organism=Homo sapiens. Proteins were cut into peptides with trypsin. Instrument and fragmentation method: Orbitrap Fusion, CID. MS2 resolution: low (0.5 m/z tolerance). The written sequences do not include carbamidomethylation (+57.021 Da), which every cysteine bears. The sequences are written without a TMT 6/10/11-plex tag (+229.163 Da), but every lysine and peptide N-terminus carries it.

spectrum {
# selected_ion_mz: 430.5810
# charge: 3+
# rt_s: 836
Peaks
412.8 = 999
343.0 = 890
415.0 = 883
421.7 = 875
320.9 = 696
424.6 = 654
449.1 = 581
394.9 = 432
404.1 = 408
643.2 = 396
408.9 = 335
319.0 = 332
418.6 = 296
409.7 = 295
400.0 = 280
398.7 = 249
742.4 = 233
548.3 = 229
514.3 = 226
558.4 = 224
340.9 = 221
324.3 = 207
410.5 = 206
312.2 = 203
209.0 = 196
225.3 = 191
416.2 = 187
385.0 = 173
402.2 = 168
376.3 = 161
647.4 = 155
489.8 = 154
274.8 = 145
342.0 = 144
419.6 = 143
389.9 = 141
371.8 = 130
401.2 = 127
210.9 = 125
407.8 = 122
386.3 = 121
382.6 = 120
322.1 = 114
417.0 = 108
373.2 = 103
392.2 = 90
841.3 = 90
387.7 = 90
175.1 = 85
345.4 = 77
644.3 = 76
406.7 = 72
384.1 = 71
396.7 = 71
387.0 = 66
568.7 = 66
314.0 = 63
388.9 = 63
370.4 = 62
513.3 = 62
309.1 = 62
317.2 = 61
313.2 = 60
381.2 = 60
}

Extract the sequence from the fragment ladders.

The neutral mass calculated from the precursor m/z 430.5810 and charge 3+ is 1288.721 Da.

Beginning at water plus a proton (19.018), read the y ions from the C-terminus:
y1 175.1: +156.1 = R
y2 312.2: +137.1 = H
y3 449.1: +136.9 = H
y4 548.3: +99.2 = V
y5 647.4: +99.1 = V
Whole peptide (MH+) minus the last y ion: 642.3 = an open gap

b ladder from the N-terminus, baseline proton = 1.007:
b 514.3: +513.3 = a gap, perhaps F + H, or H + M(+15.99), or Q + R, after taking off the terminal +229.16
b 643.2: +128.9 = E
b 742.4: +99.2 = V

That gives <gap 513.3>EVVHHR; these steps do not settle the rest.

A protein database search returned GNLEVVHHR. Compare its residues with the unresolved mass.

(tmt)-GNL accounts for the 513.3 gap (calc. 513.311).
Total: 1288.720 Da calculated, 1288.721 Da from the precursor.

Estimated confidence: 99%
Ion assignments: 175.1 -> y1+ | 225.3 -> y3++ | 274.8 -> y4++ | 312.2 -> y2+ | 324.3 -> y5++ | 371.8 -> b5++ | 373.2 -> a2+ | 384.1 -> b2-NH3+ | 421.7 -> b6++ | 424.6 -> parent-H2O+++ | 449.1 -> y3+ | 489.8 -> b7++ | 514.3 -> b3+ | 548.3 -> y4+ | 558.4 -> b8++ | 643.2 -> b4+ | 644.3 -> b4+ 13C | 647.4 -> y5+ | 742.4 -> b5+